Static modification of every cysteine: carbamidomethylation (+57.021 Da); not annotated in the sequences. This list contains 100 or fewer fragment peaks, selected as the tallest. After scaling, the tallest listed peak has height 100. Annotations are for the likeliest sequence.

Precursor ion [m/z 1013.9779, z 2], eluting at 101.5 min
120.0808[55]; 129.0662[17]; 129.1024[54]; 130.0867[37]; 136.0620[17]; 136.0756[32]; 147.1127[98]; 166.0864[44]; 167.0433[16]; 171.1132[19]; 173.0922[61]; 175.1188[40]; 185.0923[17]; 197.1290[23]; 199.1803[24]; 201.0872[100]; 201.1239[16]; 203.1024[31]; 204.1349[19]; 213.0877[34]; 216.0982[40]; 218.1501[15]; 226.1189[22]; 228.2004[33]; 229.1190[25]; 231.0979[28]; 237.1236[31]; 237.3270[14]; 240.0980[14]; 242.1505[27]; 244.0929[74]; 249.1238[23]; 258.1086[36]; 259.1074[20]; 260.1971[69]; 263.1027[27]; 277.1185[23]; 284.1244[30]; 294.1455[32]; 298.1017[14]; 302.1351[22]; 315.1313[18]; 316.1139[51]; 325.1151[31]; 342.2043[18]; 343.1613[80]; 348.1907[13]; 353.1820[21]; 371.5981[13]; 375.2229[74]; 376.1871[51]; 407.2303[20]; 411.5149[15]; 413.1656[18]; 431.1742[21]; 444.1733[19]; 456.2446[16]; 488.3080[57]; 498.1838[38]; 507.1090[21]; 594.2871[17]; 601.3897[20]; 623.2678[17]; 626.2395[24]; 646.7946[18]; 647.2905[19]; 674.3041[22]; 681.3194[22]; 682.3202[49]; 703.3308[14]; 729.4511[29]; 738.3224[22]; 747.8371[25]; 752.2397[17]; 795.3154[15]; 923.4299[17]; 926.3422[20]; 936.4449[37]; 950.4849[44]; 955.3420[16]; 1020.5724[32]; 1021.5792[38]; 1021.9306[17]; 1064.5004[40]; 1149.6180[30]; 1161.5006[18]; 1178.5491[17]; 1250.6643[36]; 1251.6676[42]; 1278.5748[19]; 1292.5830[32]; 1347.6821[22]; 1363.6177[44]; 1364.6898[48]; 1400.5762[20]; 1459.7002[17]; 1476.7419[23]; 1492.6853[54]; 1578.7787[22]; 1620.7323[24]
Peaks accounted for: 120.08 (immonium F), 166.09 (y(1)), 216.10 (a(2)), 237.12 (y(2)), 242.15 (internal LGA), 244.09 (b(2)), 294.15 (y(3)), 315.13 (internal NAE), 342.20 (internal EVL), 343.16 (b(3)), 407.23 (y(4)), 456.24 (b(4)), 646.79 (b(11)^2), 647.29 (b(11)^2+i), 682.32 (b(12)^2), 738.32 (b(13)-NH3^2), 936.44 (b(8)), 1064.50 (b(9)), 1161.50 (b(10)-NH3), 1178.55 (b(10)), 1292.58 (b(11)), 1363.62 (b(12)), 1492.69 (b(13)), 1620.73 (b(14))
Peptide call: NEVLEDHVQNNAEQLGAF
Reliability: firm, 99%
Mods: none
Elemental formula: C86H131N25O32
Intensity explained: 27%
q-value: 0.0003
Protein match: Conserved oligomeric Golgi complex subunit 3 (COG3, Q96JB2)
Organism: Homo sapiens
Measured neutral mass: 2025.941 Da
Peptide ends: one end was not made by the enzyme
Residues the ladder does not order: N1-E2, E5-V8

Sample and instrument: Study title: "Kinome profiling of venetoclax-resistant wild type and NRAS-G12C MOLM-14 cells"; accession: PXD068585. The origin of the sample is Homo sapiens. The sample: strain: MOLM-14; material: cells; genotype: NRAS G12C; extract: multiplexed kinase inhibitor bead enrichment. Proteins were cut into peptides with trypsin. Mass spectrometer Q Exactive HF, fragmentation HCD.